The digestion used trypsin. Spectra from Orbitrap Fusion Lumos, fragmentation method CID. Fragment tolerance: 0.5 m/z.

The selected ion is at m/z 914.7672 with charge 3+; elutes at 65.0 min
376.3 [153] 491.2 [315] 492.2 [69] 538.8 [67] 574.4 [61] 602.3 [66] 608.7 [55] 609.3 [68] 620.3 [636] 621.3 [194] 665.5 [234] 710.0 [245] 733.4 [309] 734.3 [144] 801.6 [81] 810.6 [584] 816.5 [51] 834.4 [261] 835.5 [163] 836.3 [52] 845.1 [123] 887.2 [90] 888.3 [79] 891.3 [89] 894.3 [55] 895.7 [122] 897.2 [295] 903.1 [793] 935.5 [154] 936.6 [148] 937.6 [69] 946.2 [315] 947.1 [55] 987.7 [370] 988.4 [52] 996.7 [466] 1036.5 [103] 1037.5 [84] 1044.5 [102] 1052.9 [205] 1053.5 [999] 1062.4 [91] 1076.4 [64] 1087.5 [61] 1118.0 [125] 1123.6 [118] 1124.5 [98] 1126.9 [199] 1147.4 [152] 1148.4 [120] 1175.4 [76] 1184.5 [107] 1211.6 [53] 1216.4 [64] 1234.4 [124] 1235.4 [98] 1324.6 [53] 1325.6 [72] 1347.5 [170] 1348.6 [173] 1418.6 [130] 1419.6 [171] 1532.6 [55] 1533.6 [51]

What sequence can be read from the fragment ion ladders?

Taking the precursor at m/z 914.7672 with its charge of 3+, we get a neutral mass of 2741.280 Da.

y ladder, read from the C-terminal end, beginning with water plus a proton (19.018):
y1 376.3: +357.3 = K(+229.16)
y2 491.2: +114.9 = D
y3 620.3: +129.1 = E
y4 733.4: +113.1 = L/I
y5 834.4: +101.0 = T
y6 935.5: +101.1 = T
y7 1036.5: +101.0 = T
y8 1123.6: +87.1 = S
y10 1324.6: +201.0 = a mass that would fit N + S
From the end of the y ladder to the whole peptide (MH+): 1417.7 = residues not identified by this step

The b ions, taken from the N-terminus, build up from a proton (1.007):
b ion 1076.4: +1075.4 = residues not identified by this step
b ion 1147.4: +71.0 = A
b ion 1234.4: +87.0 = S
b ion 1347.5: +113.1 = L/I
b ion 1418.6: +71.1 = A
b ion 1532.6: +114.0 = N

From b 1532.6, y 1123.6 and the neutral mass: 87.1 = S

Combined: <1075.4>ASLANSSTTTLEDK(+229.16). These steps give only the mass of each gap. L = Leu or Ile.

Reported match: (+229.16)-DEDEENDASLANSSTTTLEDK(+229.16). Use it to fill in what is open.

The gap of 1075.4 is (+229.16)-DEDEEND, calculated 1075.414.
Calculated mass 2741.277 Da; observed 2741.280 Da.

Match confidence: 99%
Ion assignments: y3 = 620.3 | b13^2 = 810.6 | b17-H2O^2 = 996.7 | y2 = 491.2 | b16-H2O^2 = 946.2 | y4 = 733.4 | y5 = 834.4 | b11^2 = 710.0 | b10-H2O^2 = 665.5 | b18-H2O^2 = 1052.9 | y3 M+1 = 621.3 | b10 M+1 = 1348.6 | b10 = 1347.5 | y5 M+1 = 835.5 | y6 = 935.5 | y1 = 376.3 | b8 = 1147.4 | y4 M+1 = 734.3 | b11 = 1418.6 | b9 = 1234.4 | b8 M+1 = 1148.4 | y8 = 1123.6 | b20^2 = 1184.5 | y7 = 1036.5 | b9 M+1 = 1235.4 | y8 M+1 = 1124.5 | b18^2 = 1062.4 | y15^2 = 891.3 | y7 M+1 = 1037.5 | y2 M+1 = 492.2 | y3-H2O = 602.3 | b9-H2O = 1216.4 | b7 = 1076.4 | b12 = 1532.6 | y10 = 1324.6 | y5-H2O = 816.5 | b12 M+1 = 1533.6